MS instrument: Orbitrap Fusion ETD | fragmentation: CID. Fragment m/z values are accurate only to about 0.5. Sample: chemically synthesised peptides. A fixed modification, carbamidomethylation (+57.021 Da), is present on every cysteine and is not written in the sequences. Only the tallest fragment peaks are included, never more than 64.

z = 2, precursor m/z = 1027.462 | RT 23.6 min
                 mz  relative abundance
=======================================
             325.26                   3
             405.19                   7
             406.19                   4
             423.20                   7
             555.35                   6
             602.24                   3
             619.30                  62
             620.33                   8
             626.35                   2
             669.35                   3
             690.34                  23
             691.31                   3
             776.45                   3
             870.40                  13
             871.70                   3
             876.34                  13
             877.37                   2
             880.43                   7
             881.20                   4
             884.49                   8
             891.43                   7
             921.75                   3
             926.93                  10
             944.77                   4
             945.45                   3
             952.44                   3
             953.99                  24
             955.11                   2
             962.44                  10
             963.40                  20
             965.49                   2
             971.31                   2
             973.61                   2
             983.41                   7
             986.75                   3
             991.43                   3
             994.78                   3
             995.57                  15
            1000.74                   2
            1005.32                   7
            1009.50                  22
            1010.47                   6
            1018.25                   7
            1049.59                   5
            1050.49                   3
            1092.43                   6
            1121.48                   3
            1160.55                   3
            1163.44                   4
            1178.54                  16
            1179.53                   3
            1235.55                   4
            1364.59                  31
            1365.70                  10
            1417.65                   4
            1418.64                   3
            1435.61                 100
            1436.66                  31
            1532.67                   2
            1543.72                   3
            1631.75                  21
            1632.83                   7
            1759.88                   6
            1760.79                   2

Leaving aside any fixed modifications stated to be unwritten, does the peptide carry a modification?
Reportable modification: yes; oxidation on M18.

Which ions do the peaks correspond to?
- 405.19: y3-H2O
- 423.20: y3
- 602.24: y5-NH3
- 619.30: y5
- 690.34: y6
- 691.31: y6 iso1
- 776.45: b7
- 870.40: y16^2+
- 876.34: y8
- 877.37: y8 iso1
- 891.43: b8
- 926.93: y17^2+
- 945.45: b9-NH3
- 953.99: b18^2+
- 962.44: b9
- 1005.32: y9
- 1049.59: b10
- 1050.49: b10 iso1
- 1092.43: y10
- 1160.55: b11-H2O
- 1163.44: y11
- 1178.54: b11
- 1179.53: b11 iso1
- 1235.55: b12
- 1364.59: b13
- 1365.70: b13 iso1
- 1417.65: b14-H2O
- 1435.61: b14
- 1436.66: b14 iso1
- 1532.67: b15
- 1543.72: y14
- 1631.75: b16
- 1632.83: b16 iso1
- 1759.88: b17
- 1760.79: b17 iso1

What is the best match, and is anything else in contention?
SNLPVHQDASEGEAPVQM[+15.9949]E
Match confidence: 99%

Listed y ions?
y3, y5, y6, y8, y9, y10, y11, y14, y16 and y17.

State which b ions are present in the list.
b7, b8, b9, b10, b11, b12, b13, b14, b15, b16, b17 and b18.

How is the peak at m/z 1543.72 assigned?
m/z: 1543.72 | Ion: y14 | Description: the last 14 residues (HQDASEGEAPVQME), charge 1+